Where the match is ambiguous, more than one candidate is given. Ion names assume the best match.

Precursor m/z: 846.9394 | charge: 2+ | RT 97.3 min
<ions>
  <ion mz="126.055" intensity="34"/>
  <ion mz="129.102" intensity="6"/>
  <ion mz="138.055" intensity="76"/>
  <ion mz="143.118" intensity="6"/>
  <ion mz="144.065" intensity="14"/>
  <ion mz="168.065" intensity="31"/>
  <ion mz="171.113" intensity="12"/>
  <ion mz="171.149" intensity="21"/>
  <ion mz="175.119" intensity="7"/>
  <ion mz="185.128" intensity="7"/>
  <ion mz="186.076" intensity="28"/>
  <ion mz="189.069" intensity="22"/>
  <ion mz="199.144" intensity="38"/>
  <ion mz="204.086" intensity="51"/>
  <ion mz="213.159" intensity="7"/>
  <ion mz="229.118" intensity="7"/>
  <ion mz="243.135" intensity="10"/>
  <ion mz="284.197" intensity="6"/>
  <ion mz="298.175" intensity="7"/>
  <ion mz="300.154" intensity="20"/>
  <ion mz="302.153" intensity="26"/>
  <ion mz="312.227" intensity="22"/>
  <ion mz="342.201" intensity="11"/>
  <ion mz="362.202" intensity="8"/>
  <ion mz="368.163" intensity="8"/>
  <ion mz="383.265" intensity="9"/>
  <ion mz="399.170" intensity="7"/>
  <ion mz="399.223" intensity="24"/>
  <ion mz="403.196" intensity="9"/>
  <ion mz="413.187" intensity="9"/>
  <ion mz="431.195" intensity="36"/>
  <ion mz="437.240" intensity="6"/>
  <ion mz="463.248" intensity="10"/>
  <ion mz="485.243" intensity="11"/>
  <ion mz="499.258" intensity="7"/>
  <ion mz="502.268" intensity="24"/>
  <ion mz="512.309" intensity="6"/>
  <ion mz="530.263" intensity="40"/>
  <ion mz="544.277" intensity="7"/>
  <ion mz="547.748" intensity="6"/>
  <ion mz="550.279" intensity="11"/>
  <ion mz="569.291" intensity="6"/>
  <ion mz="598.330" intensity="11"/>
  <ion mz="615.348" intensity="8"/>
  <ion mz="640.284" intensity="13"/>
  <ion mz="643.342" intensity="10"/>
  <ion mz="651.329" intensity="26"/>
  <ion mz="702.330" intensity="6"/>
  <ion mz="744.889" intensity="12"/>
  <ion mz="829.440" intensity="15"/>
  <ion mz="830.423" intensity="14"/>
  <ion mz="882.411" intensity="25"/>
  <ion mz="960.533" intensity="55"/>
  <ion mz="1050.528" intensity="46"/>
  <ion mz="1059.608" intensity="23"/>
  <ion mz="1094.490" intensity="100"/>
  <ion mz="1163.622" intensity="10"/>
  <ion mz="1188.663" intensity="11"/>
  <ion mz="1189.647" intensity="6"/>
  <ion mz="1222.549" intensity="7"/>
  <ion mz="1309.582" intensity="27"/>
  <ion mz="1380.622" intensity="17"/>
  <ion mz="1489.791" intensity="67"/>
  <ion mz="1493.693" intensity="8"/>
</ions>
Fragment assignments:
362.202: y3 +TNK
463.248: y4 +T
550.279: y5 +S
651.329: y6 +T
960.533: y9 +IPV
1059.608: y10 +V
189.069: b2 +MG
302.153: b3 +L
431.195: b4 +E
530.263: b5 +V
643.342: b6 +I
129.102: y1-H2O
829.440: y8-H2O
830.423: y8-NH3
413.187: b4-H2O
502.268: a5
615.348: a6
138.055: HexNAc fragment
144.065: HexNAc fragment
168.065: HexNAc-2H2O
186.076: HexNAc-H2O
204.086: HexNAc
1489.791: Y0
143.118: internal-GL-CO
171.113: internal-GL
213.159: internal-VI
229.118: internal-EV
243.135: internal-LE
298.175: internal-PVT
300.154: internal-GLE
342.201: internal-LEV
399.223: internal-GLEV
Putative peptide: MGLEVIPVTSTTNK plus O-linked sugar of composition HexNAc1 (+203.079 Da), site not determined
Probability correct: 90%
Runners-up: none close
Observed mass: 1691.864 Da

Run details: Derived from Mus musculus. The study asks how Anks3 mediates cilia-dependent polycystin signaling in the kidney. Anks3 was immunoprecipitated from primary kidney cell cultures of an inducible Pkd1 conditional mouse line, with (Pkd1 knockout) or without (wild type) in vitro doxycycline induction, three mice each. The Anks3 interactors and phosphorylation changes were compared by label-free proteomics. Experimental condition: strain: Pkd1 flox/flox; Pax8rtTA; TetOCre; material: primary kidney cell culture; extract: anti-Anks3 immunoprecipitate, 75 kDa gel band. The digest was prepared with trypsin. Instrument for these spectra: Q Exactive Plus.